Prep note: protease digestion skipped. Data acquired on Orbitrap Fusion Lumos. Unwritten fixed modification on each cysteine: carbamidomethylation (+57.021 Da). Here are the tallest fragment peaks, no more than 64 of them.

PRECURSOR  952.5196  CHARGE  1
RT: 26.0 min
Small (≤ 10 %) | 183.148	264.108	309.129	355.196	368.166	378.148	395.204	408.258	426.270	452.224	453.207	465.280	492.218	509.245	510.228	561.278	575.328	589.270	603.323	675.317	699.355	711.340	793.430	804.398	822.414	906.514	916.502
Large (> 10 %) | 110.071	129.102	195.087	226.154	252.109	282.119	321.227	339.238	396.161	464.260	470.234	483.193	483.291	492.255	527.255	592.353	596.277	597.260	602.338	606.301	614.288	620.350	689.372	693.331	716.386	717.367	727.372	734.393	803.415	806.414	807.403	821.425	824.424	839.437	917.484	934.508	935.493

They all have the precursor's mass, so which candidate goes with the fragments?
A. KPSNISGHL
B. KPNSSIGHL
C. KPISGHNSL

C. Count of matched b and y ions: 4 for A, 4 for B and 12 for C.

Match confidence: 0.99
Marked peaks: 110.071 = imm. H; 195.087 = GH internal; 226.154 = b2+; 252.109 = HN internal; 264.108 = SGH-H2O internal; 282.119 = SGH internal; 309.129 = GHN internal; 339.238 = b3+; 355.196 = PISG internal; 395.204 = ISGH internal; 396.161 = SGHN internal; 408.258 = b4-H2O+; 426.270 = b4+; 452.224 = y4-H2O+; 453.207 = y4-NH3+; 465.280 = b5-H2O+; 470.234 = y4+; 483.291 = b5+; 492.255 = PISGH internal; 509.245 = y5-H2O+; 510.228 = y5-NH3+; 527.255 = y5+; 592.353 = a6+; 596.277 = y6-H2O+; 597.260 = y6-NH3+; 602.338 = b6-H2O+; 603.323 = b6-NH3+; 606.301 = PISGHN internal; 614.288 = y6+; 620.350 = b6+; 716.386 = b7-H2O+; 717.367 = b7-NH3+; 727.372 = y7+; 734.393 = b7+; 793.430 = a8+; 803.415 = b8-H2O+; 804.398 = b8-NH3+; 806.414 = y8-H2O+; 807.403 = y8-NH3+; 821.425 = b8+; 824.424 = y8+; 934.508 = prec-H2O+; 935.493 = prec-NH3+